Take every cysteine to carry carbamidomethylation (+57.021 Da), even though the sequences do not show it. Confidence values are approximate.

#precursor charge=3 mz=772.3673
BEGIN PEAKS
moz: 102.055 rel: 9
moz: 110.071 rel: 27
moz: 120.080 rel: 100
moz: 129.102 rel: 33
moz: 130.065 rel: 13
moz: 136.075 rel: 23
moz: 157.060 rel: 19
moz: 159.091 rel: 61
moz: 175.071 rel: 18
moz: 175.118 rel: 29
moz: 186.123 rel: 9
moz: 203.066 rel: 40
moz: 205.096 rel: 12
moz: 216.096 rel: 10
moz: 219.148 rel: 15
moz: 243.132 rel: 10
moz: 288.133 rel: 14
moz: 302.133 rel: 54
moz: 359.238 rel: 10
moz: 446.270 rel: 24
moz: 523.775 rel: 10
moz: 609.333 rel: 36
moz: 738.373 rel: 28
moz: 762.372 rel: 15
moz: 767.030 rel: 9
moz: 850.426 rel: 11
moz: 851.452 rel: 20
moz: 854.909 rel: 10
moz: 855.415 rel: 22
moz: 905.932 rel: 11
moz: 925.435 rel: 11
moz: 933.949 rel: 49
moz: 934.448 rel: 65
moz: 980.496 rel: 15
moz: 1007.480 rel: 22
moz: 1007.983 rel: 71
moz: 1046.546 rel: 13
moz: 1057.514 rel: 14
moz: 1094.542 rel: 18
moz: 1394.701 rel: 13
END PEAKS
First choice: SDVFGTWENGKNELEYSIAR - firm, 99%
Elemental formula: C102H151N27O35
Intensity explained: 69%
Backbone bonds with an ion: 12 of 19
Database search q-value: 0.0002
Taxon: Brugia malayi
Residues whose order the peaks leave open: S1-D2, G5-T6, W7-K11, I18-A19
Explained peaks: immonium F at 120.080; y16(2+) 13C at 934.448; immonium W at 159.091; b3 at 302.133; y16(2+) at 933.949; b2 at 203.066; y5 at 609.333; y1 at 175.118; y6 at 738.373; y4 at 446.270; immonium Y at 136.075; y17(2+) at 1007.480; y7 at 851.452; a2 at 175.071; y9 at 1094.542; y8 at 980.496; int(TW) at 288.133; int(FG) at 205.096; y16-17(2+) at 925.435; y3 at 359.238; int(EL) at 243.132; y14(2+) at 854.909; int(GK) at 186.123; immonium E at 102.055

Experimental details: Sample from Brugia malayi. Conditions of this sample: material: whole worms; time: adult male; treatment: PNGase F deglycosylation in 18O water; extract: total tryptic peptides (no enrichment). The protease here was trypsin. What were the spectra measured on? Q Exactive.